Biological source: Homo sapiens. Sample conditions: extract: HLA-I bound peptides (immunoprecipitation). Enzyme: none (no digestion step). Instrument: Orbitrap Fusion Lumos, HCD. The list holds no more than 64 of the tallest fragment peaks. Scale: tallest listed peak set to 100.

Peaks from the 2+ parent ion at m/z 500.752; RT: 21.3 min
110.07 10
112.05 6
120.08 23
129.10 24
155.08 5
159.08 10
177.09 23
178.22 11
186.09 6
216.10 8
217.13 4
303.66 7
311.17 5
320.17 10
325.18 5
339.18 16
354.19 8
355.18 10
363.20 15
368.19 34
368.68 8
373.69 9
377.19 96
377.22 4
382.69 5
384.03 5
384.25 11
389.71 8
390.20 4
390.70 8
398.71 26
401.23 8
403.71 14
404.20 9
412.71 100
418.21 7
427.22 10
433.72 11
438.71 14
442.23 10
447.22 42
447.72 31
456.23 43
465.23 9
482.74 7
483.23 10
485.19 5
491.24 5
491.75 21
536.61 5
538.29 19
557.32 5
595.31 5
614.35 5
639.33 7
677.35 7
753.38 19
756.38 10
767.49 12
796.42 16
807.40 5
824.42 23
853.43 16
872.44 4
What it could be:
1. FPRHTNASA, probability 0.99
Modified residues: none
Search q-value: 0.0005
Source protein: Actin-related protein 2/3 complex subunit 2 (ARPC2, O15144)
Position in protein: 228-236
Ions assigned:
110.07 10 H immonium
112.05 6 unassigned
120.08 23 F immonium
129.10 24 unassigned
155.08 5 unassigned
159.08 10 y2-H2O+
177.09 23 y2+
178.22 11 unassigned
186.09 6 internal NA
216.10 8 internal TN
217.13 4 a2+
303.66 7 unassigned
311.17 5 b5-H2O++
320.17 10 b5++
325.18 5 unassigned
339.18 16 unassigned
354.19 8 unassigned
355.18 10 unassigned
363.20 15 unassigned
368.19 34 b6-H2O++
368.68 8 b6-NH3++
373.69 9 unassigned
377.19 96 b6++
377.22 4 unassigned
382.69 5 unassigned
384.03 5 unassigned
384.25 11 unassigned
389.71 8 unassigned
390.20 4 unassigned
390.70 8 unassigned
398.71 26 unassigned
401.23 8 b3+
403.71 14 b7-H2O++
404.20 9 b7-NH3++
412.71 100 b7++
418.21 7 y8-H2O++
427.22 10 y8++
433.72 11 unassigned
438.71 14 unassigned
442.23 10 unassigned
447.22 42 b8-H2O++
447.72 31 b8-NH3++
456.23 43 b8++
465.23 9 unassigned
482.74 7 unassigned
483.23 10 unassigned
485.19 5 unassigned
491.24 5 unassigned
491.75 21 precursor-H2O++
536.61 5 unassigned
538.29 19 b4+
557.32 5 unassigned
595.31 5 unassigned
614.35 5 unassigned
639.33 7 b5+
677.35 7 internal PRHTNA
753.38 19 b6+
756.38 10 y7+
767.49 12 unassigned
796.42 16 a7+
807.40 5 b7-NH3+
824.42 23 b7+
853.43 16 y8+
872.44 4 unassigned